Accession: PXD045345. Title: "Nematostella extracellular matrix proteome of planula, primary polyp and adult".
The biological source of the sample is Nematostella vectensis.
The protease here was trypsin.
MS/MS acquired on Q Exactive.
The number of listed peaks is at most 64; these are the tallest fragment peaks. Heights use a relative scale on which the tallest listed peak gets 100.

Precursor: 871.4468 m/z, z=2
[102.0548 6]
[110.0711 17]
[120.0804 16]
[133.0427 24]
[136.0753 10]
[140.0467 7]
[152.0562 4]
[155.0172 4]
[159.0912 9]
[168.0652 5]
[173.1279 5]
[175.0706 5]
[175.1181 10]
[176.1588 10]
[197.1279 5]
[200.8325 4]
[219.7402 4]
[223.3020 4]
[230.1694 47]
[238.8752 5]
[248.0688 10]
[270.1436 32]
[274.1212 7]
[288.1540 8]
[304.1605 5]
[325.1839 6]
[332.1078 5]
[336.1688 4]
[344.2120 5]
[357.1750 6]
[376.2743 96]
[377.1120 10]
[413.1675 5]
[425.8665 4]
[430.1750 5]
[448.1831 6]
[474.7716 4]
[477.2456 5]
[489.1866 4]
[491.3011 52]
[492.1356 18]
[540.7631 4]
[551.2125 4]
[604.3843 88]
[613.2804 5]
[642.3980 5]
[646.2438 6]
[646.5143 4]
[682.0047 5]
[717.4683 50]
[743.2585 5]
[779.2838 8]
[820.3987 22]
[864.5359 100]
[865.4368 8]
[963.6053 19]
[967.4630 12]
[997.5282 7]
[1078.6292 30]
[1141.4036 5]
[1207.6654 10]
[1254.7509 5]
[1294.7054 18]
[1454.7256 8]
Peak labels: 376.2743 y1, 491.3011 y2, 604.3843 y3, 717.4683 y4, 864.5359 y5, 963.6053 y6, 1078.6292 y7, 1207.6654 y8, 1294.7054 y9, 1454.7256 y10, 175.0706 b2, 288.1540 b3, 448.1831 b4, 779.2838 b7, 270.1436 b3-H2O, 430.1750 b4-H2O, 646.2438 b6-H2O, 248.0688 int(C[Carbamidomethyl]S), 274.1212 int(LC[Carbamidomethyl]), 332.1078 int(SED), 377.1120 int(C[Carbamidomethyl]SE), 492.1356 int(C[Carbamidomethyl]SED), 102.0548 immonium E, 120.0804 immonium F, 133.0427 immonium C(cam), 230.1694 tag ion
Best candidate: SSLC[Carbamidomethyl]SEDVFILDK[TMT6plex] (0.99)
Mods: carbamidomethylation on C4 and a TMT 6/10/11-plex tag on K13
Chemical formula: C73[13C]4H125N16[15N]O26S
Backbone bonds with an ion: 11 of 12
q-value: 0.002
Species: Nematostella vectensis
Order not shown by the fragments: none